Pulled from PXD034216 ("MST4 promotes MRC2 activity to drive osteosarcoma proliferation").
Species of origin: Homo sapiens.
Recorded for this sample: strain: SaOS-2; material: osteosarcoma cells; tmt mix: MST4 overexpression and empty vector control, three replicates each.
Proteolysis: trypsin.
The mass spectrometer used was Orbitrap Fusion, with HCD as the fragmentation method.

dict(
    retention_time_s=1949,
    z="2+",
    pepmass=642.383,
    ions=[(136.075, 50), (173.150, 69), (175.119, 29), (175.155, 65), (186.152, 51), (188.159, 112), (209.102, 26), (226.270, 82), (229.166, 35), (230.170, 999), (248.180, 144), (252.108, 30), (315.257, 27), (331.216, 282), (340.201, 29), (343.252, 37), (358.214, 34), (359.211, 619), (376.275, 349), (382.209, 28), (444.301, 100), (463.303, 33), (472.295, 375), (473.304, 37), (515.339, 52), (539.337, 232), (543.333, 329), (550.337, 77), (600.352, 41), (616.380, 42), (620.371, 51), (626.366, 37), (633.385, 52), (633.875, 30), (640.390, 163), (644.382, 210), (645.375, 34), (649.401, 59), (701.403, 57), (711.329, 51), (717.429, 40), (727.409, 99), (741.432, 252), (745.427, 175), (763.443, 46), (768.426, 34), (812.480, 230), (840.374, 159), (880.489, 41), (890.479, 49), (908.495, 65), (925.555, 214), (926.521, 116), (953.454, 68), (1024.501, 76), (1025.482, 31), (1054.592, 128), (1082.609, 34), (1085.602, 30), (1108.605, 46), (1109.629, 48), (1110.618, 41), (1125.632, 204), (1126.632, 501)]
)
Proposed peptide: (+229.16)-ELATTYK(+229.16)
Certainty: 99%
Intensity explained: 59%
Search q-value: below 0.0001
Organism: Homo sapiens
Neutral mass: 1282.751 Da
Order not fixed by the main ion series: none
Explained peaks: y1 376.275, y2 539.337, y3 640.390, y4 741.432, y6 925.555, b1 359.211, b2 472.295, b3 543.333, b4 644.382, b5 745.427, b6 908.495, b4-H2O 626.366, b6-H2O 890.479, a1 331.216, a2 444.301, a3 515.339, a5 717.429, p-NH3++ 633.875, Y immonium 136.075, cleaved tag 230.170